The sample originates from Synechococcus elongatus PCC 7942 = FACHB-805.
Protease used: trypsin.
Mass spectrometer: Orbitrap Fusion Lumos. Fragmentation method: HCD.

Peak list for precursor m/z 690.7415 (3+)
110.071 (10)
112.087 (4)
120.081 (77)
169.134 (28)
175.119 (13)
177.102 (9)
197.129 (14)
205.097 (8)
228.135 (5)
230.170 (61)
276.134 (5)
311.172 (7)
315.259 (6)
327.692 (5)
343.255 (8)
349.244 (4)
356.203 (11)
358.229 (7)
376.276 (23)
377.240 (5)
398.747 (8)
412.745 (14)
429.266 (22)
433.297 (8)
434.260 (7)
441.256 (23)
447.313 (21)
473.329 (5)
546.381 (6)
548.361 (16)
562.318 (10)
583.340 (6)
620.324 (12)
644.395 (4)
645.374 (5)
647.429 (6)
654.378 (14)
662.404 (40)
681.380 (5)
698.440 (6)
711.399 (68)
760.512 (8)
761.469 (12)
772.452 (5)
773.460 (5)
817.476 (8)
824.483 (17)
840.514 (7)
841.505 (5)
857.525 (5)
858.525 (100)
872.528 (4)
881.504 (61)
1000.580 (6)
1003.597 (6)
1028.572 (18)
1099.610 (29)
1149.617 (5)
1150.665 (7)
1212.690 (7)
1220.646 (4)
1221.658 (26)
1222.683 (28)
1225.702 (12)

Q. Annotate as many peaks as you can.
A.
- y1, 376.28
- y2, 447.31
- y3, 548.36
- y4, 662.40
- y5, 761.47
- y6, 858.53
- b1, 358.23
- b2, 429.27
- b4, 583.34
- b5, 654.38
- b6, 711.40
- b7, 824.48
- b8, 881.50
- b9, 1028.57
- b10, 1099.61
- b11, 1212.69
- y4-H2O, 644.40
- y4-NH3, 645.37
- y6-H2O, 840.51
- y6-NH3, 841.51
- a9, 1000.58
- int. PV-CO, 169.13
- int. GF-CO, 177.10
- int. PV, 197.13
- int. GF, 205.10
- int. GIG, 228.14
- int. GFA, 276.13
- int. PVN, 311.17
- F immonium, 120.08
- tag ion, 230.17

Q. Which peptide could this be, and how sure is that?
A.
1. [+229.1629]-QAPGAGIGFAIPVNTAK[+229.1629]	very strong, 99%
Probably co-isolated: [+229.1629]-FGADLTLGK[+229.1629], 2+, precursor 690.42. Ions: y2 433.30, b2 434.26, y3 546.38, b4 620.32, y4 647.43, y5 760.51, y8 1003.60